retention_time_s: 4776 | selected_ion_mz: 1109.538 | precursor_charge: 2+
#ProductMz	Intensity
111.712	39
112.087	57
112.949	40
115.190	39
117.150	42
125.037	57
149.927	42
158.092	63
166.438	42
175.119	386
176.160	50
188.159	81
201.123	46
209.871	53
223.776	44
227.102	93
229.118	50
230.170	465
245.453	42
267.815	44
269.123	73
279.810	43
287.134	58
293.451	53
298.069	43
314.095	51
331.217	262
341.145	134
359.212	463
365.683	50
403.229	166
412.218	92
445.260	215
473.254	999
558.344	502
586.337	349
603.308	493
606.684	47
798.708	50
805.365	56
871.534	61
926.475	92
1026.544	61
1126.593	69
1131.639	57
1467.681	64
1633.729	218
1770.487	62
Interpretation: (tmt)-ENLPENVTASESDAEVER (0.99)
Mods: a TMT 6/10/11-plex tag on the N-terminus
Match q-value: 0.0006
From protein: NACHT, LRR and PYD domains-containing protein 2 (NLRP2, Q9NX02)
Stretches of unproven order: P4-N6, V7-T8, A9-E11, S12-D13, A14-E15, V16-E17
Assignments: immonium R-NH3 (112.087), y1-NH3 (158.092), y1 (175.119), internal VT (201.123), internal PE (227.102), internal EV (229.118), cleaved tag (230.170), y2-NH3 (287.134), a1 (331.217), internal PEN (341.145), b1 (359.212), y3 (403.229), a2 (445.260), b2 (473.254), a3 (558.344), b3 (586.337), y5 (603.308), y7 (805.365), b6 (926.475), b8 (1126.593)

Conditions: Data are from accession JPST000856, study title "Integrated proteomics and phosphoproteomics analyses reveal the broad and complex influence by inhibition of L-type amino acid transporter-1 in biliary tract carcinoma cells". The specimen is from Homo sapiens. Four biliary tract cancer cell lines were treated with the LAT1-specific inhibitor JPH203 to examine changes in protein expression and phosphorylation signalling. Treated and control samples of each cell line were labelled with tandem mass tags and analysed as whole proteome and as IMAC-enriched phosphoproteome, each labelled set split into several fractions. Sample conditions: strain: KKU-100; material: biliary tract cancer cells; extract: whole proteome. Protease for the digest: trypsin. The peptides were measured on Q Exactive.